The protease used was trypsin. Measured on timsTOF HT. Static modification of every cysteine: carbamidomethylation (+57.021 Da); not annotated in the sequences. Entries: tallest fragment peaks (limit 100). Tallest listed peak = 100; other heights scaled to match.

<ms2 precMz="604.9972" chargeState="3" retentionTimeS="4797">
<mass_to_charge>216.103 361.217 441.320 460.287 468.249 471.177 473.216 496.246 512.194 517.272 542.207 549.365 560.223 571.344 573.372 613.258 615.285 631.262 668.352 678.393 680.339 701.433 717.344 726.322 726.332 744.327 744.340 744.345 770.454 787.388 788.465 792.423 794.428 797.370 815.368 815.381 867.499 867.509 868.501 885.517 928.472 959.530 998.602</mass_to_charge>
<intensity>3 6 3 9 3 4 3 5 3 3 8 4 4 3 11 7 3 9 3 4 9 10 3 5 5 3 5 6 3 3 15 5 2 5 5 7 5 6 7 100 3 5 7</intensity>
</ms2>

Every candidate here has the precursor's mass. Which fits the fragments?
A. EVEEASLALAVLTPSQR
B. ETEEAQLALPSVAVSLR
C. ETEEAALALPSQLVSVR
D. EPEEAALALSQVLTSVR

ETEEAALALPSQLVSVR (C). Matches (b and y ions) = 0 for A, 1 for B, 12 for C and 1 for D.

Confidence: confident
Ions assigned: y3 = 361.217 | y4 = 460.287 | b4-H2O = 471.177 | b5-H2O = 542.207 | b5 = 560.223 | y5 = 573.372 | b6-H2O = 613.258 | b6 = 631.262 | y6 = 701.433 | b7-H2O = 726.332 | b7 = 744.340 | y7-H2O = 770.454 | a8 = 787.388 | y7 = 788.465 | b8-H2O = 797.370 | b8 = 815.381 | y8-H2O = 867.509 | y8-NH3 = 868.501 | y8 = 885.517 | b9 = 928.472 | y9 = 998.602